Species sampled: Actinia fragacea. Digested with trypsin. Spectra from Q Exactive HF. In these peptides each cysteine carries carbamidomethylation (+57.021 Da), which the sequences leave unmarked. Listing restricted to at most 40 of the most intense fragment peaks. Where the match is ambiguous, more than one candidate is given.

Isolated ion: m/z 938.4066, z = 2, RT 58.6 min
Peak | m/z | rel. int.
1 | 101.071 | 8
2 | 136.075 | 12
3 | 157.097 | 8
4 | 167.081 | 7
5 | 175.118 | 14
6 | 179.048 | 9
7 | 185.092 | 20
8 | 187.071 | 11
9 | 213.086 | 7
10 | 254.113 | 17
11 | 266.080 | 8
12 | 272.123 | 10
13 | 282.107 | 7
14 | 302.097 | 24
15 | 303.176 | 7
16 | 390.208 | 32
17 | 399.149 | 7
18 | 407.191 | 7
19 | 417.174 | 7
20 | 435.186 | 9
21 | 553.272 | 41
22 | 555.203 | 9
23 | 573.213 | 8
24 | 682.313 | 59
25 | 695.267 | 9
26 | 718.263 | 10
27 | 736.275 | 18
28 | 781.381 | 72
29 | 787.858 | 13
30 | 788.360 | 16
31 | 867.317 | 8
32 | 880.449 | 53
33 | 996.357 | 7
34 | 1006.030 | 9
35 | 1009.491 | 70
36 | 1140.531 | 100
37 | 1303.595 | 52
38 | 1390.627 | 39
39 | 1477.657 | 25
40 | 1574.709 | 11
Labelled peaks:
101.07	imm(Q)
136.08	imm(Y)
157.10	internal-PS-CO
167.08	internal-PS-H2O
175.12	y1
185.09	internal-PS
187.07	b2
213.09	internal-DP
254.11	internal-PSS-H2O
272.12	internal-PSS
302.10	b3
303.18	y2
390.21	y3
399.15	b4
435.19	internal-PSSY
553.27	y4
555.20	b6-H2O
573.21	b6
682.31	y5
695.27	internal-PSSYME
718.26	b7-H2O
736.28	b7
781.38	y6
787.86	y13 2+
788.36	y13 2+ isotope
867.32	b8
880.45	y7
996.36	b9
1009.49	y8
1140.53	y9
1303.60	y10
1390.63	y11
1477.66	y12
1574.71	y13
Ranked matches:
1) ADDPSSYMEVVEYSQR (secure)
Mods: none; Backbone bonds with an ion: 14 of 15; Order not shown by the fragments: A1-D2